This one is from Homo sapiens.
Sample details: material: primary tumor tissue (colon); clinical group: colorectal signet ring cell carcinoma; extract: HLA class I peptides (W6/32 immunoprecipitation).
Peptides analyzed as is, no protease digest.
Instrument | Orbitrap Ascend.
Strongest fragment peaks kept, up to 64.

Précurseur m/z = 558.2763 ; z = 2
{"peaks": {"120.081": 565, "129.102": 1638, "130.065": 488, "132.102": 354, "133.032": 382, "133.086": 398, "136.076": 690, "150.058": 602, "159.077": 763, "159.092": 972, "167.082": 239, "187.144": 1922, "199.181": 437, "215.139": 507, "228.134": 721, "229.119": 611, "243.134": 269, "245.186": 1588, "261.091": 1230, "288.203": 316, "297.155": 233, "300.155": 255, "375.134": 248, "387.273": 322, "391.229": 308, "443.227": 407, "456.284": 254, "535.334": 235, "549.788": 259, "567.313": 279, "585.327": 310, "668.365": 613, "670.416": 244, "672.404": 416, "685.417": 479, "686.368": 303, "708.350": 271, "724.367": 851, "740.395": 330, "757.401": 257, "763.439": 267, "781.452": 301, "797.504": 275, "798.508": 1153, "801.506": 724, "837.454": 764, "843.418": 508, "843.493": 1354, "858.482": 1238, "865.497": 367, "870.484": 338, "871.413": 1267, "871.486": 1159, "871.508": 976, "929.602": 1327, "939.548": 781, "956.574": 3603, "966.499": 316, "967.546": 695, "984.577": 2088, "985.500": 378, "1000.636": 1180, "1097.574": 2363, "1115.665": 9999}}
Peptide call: FGKDYLLEM
Match confidence: 90%
Lower-ranked matches: none in contention
Modifications: none
Molecular formula: C52H78N10O15S
Theoretical neutral mass: 1114.5369 Da
Matched intensity: 9%
Cleavages seen: 3 of 8
Observed mass: 1114.538 Da
Residues whose order the peaks leave open: F1-L6
Fragment assignments:
ion	m/z
y1	150.058
b6	724.367
b7	837.454
b8	966.499
y2-H2O	261.091
immonium F	120.081
immonium Y	136.076